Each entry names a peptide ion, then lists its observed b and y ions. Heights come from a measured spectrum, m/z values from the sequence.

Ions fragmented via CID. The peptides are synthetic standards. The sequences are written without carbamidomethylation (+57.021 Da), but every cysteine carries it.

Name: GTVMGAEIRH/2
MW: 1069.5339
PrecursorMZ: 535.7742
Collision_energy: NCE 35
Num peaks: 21
156.077 6 y1
258.145 9 b3
312.178 13 y2
313.174 8 y5^2
341.685 5 y6^2
389.185 5 b4
407.205 39 y7^2
425.262 23 y3
446.207 2 b5
456.740 37 y8^2
458.239 2 b9^2
507.263 3 y9^2
517.244 6 b6
554.305 24 y4
625.342 24 y5
646.286 3 b7
682.363 100 y6
759.371 2 b8
813.404 43 y7
912.472 4 y8
915.472 39 b9

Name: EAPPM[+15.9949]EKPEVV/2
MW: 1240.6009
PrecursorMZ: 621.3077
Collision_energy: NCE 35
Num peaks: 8
443.250 2 y4
448.713 2 b8^2
521.268 100 y9^2
562.768 11 b10^2
571.345 2 y5
671.271 1 b6
944.476 2 y8
1041.529 1 y9

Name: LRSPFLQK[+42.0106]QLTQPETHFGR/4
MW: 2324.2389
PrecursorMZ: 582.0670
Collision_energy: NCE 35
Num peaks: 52
227.642 2 b4^2
249.458 2 y6^3
270.192 4 b2
281.808 2 y7^3
301.176 2 b5^2
309.161 2 y5^2
338.203 2 b8^3
357.224 14 b3
358.177 4 y9^3
373.683 2 y6^2
379.209 2 y3
418.584 1 b10^3
422.209 51 y7^2
438.558 6 y11^3
452.266 2 b11^3
454.277 4 b4
486.238 11 y8^2
494.952 36 b12^3
506.801 65 b8^2
516.268 16 y4
527.303 5 b13^3
536.762 100 y9^2
537.946 48 y13^3
570.318 30 b14^3
570.830 45 b9^2
575.641 29 y14^3
593.304 50 y10^2
601.346 16 b5
604.000 2 b15^3
617.315 5 y5
624.664 5 y15^3
627.372 66 b10^2
649.686 18 b16^3
657.333 97 y11^2
677.896 10 b11^2
686.025 12 y17^3
698.709 4 b17^3
714.430 30 b6
717.716 3 b18^3
738.059 4 y18^3
741.925 9 b12^2
742.386 83 y12^2
746.358 4 y6
790.451 7 b13^2
806.416 19 y13^2
842.488 16 b7
843.411 20 y7
854.973 2 b14^2
862.958 5 y14^2
905.497 1 b15^2
936.492 3 y15^2
1012.594 4 b8

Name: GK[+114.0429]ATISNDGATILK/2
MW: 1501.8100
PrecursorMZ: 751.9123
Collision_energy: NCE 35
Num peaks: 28
260.197 6 y2
300.167 13 b2
371.204 19 b3
373.281 4 y3
472.251 10 b4
474.329 9 y4
479.733 3 b9^2
515.252 1 b10^2
545.366 2 y5
585.336 39 b5
602.387 20 y6
622.318 1 b12^2
672.367 9 b6
678.859 1 b13^2
717.414 10 y7
723.402 5 y13^2
786.410 4 b7
831.457 19 y8
901.437 11 b8
918.489 100 y9
958.459 2 b9
1029.496 6 b10
1031.573 33 y10
1130.544 4 b11
1132.621 51 y11
1203.658 57 y12
1243.628 12 b12
1356.712 8 b13

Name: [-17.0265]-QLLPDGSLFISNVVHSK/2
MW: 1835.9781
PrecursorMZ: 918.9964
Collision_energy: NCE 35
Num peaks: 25
371.204 7 y3
435.260 1 b4
442.253 1 y8^2
470.272 8 y4
515.788 1 y9^2
569.341 3 y5
572.330 2 y10^2
607.309 2 b6
644.356 35 y12^2
683.383 6 y6
694.341 2 b7
701.870 6 y13^2
750.396 100 y14^2
770.416 31 y7
807.425 13 b8
883.500 20 y8
954.493 3 b9
1030.568 25 y9
1143.652 7 y10
1230.684 6 y11
1287.706 6 y12
1367.721 4 b13
1402.733 6 y13
1499.785 3 y14
1603.848 3 b15

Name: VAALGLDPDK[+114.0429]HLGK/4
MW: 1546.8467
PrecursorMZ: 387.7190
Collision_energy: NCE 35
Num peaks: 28
171.113 16 b2
204.134 1 y2
227.642 1 y4^2
232.810 11 y5^3
242.150 7 b3
303.503 85 y7^3
317.218 2 y3
341.845 18 y8^3
348.711 5 y5^2
355.234 7 b4
379.540 5 y9^3
398.547 2 y10^3
406.225 2 y6^2
411.219 1 b11^3
412.255 20 b5
436.242 24 y11^3
454.277 4 y4
454.751 100 y7^2
459.921 65 y12^3
467.921 5 b13^3
483.600 29 y13^3
512.265 51 y8^2
525.340 11 b6
568.807 5 y9^2
597.317 62 y10^2
640.366 7 b7
653.859 14 y11^2
852.446 2 b9

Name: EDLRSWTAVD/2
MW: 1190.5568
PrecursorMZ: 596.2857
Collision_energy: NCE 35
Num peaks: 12
233.113 6 y2
304.150 2 y3
405.198 3 y4
480.233 15 b8^2
514.262 3 b4
529.767 100 b9^2
531.764 5 y9^2
678.309 2 y6
787.373 6 b6
888.421 7 b7
959.458 26 b8
1058.526 1 b9

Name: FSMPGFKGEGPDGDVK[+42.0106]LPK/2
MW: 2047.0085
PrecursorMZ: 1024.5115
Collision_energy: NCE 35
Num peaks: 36
357.250 4 y3
527.355 4 y4
534.290 1 y10^2
626.424 23 y5
627.322 7 y12^2
654.290 1 b13^2
667.291 3 b6
691.370 2 y13^2
711.803 3 b14^2
741.451 3 y6
761.338 5 b15^2
764.904 3 y14^2
793.415 1 y15^2
795.386 5 b7
798.472 36 y7
841.941 100 y16^2
846.390 2 b16^2
852.407 4 b8
902.932 3 b17^2
907.461 19 y17^2
913.499 2 y8
950.977 4 y18^2
981.450 20 b9
1010.552 9 y9
1038.471 2 b10
1067.573 24 y10
1196.616 5 y11
1250.551 27 b12
1253.637 38 y12
1381.732 12 y13
1422.599 18 b14
1521.668 4 b15
1585.822 1 y15
1682.875 3 y16
1691.773 4 b16
1804.857 16 b17